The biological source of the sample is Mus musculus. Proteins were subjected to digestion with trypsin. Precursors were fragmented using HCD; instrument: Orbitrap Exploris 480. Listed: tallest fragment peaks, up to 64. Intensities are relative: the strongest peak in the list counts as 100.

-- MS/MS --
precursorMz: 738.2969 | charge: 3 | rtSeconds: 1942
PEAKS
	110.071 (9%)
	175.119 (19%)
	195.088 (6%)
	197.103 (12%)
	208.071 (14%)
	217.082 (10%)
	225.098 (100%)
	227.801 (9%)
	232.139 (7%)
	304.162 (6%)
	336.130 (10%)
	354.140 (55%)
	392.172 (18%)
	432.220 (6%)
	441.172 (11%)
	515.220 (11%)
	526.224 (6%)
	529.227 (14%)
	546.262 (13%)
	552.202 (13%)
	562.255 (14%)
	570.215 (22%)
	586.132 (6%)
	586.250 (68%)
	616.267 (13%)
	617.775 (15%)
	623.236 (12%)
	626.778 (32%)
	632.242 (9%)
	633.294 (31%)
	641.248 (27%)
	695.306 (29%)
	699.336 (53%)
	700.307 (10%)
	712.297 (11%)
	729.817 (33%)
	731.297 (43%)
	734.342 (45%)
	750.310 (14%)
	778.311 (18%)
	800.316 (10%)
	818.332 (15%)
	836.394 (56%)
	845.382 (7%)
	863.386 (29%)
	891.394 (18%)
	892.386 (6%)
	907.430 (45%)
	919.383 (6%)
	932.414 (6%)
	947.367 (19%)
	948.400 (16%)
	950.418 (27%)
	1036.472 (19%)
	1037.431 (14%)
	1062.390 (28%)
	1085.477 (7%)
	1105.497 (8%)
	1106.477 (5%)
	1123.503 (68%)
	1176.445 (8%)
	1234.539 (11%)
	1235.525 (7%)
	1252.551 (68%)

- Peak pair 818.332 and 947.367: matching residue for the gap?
  The match is glutamate (E): gap 129.035, residue mass 129.043.

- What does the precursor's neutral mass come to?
  Mass (neutral) 2211.869 Da, computed as (m/z − 1.00728) × 3.

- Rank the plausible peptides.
  RENDTDSEDNSSETSNQER, probability 0.99

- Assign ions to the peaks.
  y1 175.12; y2 304.16; y3 432.22; b4 515.22; y4 546.26; b5 616.27; b11-H2O 2+ 623.24; b11 2+ 632.24; y5 633.29; b6 731.30; y6 734.34; b7-H2O 800.32; b7 818.33; y7-H2O 845.38; y7 863.39; y8-H2O 932.41; b8 947.37; y8 950.42; b9 1062.39; b10 1176.45
Likely interfering peptide: SHESEAHLGHC[Carbamidomethyl]GR, 2+, precursor 738.82. Ions: b2 225.10; y2 232.14; b3 354.14; y3 392.17; b4 441.17; y4 529.23; b5 570.22; y5 586.25; b6 641.25; y6 699.34; b7 778.31; y7 836.39; b8 891.39; y8 907.43; y9 1036.47; b10 1085.48; y10 1123.50; y11 1252.55